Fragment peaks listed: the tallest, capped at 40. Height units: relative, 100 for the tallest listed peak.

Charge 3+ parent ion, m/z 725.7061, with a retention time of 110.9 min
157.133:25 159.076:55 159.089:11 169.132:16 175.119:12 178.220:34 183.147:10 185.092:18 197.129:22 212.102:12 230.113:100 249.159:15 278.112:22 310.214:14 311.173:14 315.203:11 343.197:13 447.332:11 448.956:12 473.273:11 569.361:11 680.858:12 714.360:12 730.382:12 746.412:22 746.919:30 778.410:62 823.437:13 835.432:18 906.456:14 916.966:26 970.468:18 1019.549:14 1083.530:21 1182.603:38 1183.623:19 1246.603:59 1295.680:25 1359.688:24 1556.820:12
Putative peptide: SAAIYNPVIYIM(ox)MNKQFR
How sure: fair, 80%
Competing matches: SAAIYNPVIYIMM(ox)NKQFR - speculative, 15%
Measured neutral mass: 2174.096 Da
Annotated peaks, assuming the first: [(159.076, "b2"), (169.132, "PV-CO internal"), (175.119, "y1"), (197.129, "PV internal"), (212.102, "b3-H2O"), (230.113, "b3"), (278.112, "YN internal"), (310.214, "PVI internal"), (311.173, "NPV internal"), (315.203, "a4"), (343.197, "b4"), (473.273, "PVIY internal"), (746.412, "y12-CH4SO++"), (746.919, "y12-CH4SO++ iso1"), (778.410, "y12++"), (835.432, "y13++"), (906.456, "y7-CH4SO"), (916.966, "y14++"), (970.468, "y7"), (1019.549, "y8-CH4SO"), (1083.530, "y8"), (1182.603, "y9-CH4SO"), (1246.603, "y9"), (1359.688, "y10")]

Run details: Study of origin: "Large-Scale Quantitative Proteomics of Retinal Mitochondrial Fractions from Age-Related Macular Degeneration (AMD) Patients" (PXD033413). Organism: Homo sapiens. The digest was prepared with trypsin. The instrument used was Orbitrap Fusion Lumos.